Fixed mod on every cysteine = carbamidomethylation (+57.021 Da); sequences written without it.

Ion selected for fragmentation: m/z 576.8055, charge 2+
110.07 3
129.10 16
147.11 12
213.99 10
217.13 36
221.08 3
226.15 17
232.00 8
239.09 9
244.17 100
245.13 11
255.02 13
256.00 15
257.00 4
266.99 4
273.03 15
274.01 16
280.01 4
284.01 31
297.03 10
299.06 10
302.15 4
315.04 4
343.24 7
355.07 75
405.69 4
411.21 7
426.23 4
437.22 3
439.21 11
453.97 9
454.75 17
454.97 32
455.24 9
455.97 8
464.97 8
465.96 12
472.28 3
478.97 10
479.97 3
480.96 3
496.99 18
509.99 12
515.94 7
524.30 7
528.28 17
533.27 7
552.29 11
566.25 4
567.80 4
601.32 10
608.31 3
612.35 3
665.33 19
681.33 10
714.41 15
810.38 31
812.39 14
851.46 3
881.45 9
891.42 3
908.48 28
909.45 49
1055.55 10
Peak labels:
147.11: y1
244.17: y2
343.24: y3
472.28: y4
601.32: y5
714.41: y6
851.46: y7
426.23: y7++
908.48: y8
454.75: y8++
1055.55: y9
528.28: y9++
245.13: b2
302.15: b3
439.21: b4
552.29: b5
681.33: b6
810.38: b7
405.69: b7++
909.45: b8
129.10: y1-H2O
226.15: y2-H2O
217.13: a2
411.21: a4
524.30: a5
881.45: a8
567.80: prec-H2O++
455.24: internal FGHL
110.07: imm. H
Peptide candidates:
* PFGHLEEVPK | 0.99
Modified residues: none; Elemental formula: C54H81N13O15; Intensity explained: 53%; Bonds covered: 9 of 9; Taxon: Homo sapiens

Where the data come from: The sample was taken from Homo sapiens. The protease used was trypsin. Fragmentation method: HCD.